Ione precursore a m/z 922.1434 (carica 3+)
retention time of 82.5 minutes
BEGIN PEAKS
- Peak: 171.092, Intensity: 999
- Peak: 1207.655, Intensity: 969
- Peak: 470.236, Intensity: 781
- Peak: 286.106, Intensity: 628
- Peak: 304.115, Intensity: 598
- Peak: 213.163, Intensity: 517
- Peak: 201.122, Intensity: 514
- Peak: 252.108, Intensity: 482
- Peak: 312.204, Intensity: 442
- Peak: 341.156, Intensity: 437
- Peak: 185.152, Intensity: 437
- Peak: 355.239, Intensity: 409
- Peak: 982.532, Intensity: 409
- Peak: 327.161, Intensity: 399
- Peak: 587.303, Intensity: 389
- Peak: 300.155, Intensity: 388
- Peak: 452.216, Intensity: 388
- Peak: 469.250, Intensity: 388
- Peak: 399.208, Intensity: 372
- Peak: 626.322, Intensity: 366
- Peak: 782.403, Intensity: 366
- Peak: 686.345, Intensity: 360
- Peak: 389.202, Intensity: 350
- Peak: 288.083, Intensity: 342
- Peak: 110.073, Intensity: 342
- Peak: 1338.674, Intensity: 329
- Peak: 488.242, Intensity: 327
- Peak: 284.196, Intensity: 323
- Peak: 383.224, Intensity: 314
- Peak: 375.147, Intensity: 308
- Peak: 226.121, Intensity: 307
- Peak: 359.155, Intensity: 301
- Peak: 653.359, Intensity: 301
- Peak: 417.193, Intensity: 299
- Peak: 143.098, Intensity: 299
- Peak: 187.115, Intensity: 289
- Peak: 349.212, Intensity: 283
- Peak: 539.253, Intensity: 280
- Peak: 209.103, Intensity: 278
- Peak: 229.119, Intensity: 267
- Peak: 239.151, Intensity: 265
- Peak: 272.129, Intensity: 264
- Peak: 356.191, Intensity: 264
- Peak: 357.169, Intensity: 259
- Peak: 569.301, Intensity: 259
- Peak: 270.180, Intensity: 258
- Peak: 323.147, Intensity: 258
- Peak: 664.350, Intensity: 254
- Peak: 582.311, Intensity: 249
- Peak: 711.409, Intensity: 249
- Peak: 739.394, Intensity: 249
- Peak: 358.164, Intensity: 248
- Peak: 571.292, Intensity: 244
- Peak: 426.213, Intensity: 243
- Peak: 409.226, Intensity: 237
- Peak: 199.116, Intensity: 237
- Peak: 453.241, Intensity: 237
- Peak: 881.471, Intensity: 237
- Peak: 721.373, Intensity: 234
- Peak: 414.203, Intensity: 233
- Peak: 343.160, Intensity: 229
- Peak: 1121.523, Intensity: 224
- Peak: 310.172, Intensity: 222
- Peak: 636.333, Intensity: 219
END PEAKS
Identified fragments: y4 = 469.250, y7 +EAI = 782.403, y8 +V = 881.471, y9 +T = 982.532, y11 +PQ = 1207.655, y12 +M = 1338.674, b3 +STD = 304.115, b4 +I = 417.193, b5 +A = 488.242, b6 +V = 587.303, y2-NH3 = 201.122, b3-H2O = 286.106, b6-H2O = 569.301, a4 = 389.202, internal VVA = 270.180, internal IAV = 284.196, internal DDG = 288.083, internal DIA = 300.155, internal NHA = 323.147, imm H = 110.073
Suggested sequence: STDIAVLVVAADDGVMPQTVEAINHAK - 0.90
Chemical formula: C119H198N32O41S; Calculated monoisotopic mass: 2763.4113 Da; Matched intensity: 36%; Backbone bonds with an ion: 10 of 26; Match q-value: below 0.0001; Protein match: Translation initiation factor IF-2 (infB, Q8NP40); Organism: Corynebacterium glutamicum; Measured neutral mass: 2763.408 Da; Order taken from the database: S1-D3, L7-V15, P17-Q18, E21-I23, N24-K27

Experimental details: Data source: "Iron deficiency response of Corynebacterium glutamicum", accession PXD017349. The sample material stems from Corynebacterium glutamicum ATCC 13032. The study examines how the soil bacterium Corynebacterium glutamicum adjusts its proteome to iron limitation during growth in glucose minimal medium. Wild-type cells were grown with regular (36 µM) or low (1 µM) iron in biological triplicates, with technical replicates, and harvested in late exponential phase. They were analysed by shotgun nanoLC-MS/MS and SWATH-MS quantification. Experimental condition: strain: ATCC 13032; genotype: wild type; material: cells; medium: glucose minimal medium; time: late exponential phase; treatment: regular iron; dose: 36 µM iron. Digestion enzyme: trypsin. The spectra were recorded on TripleTOF 6600.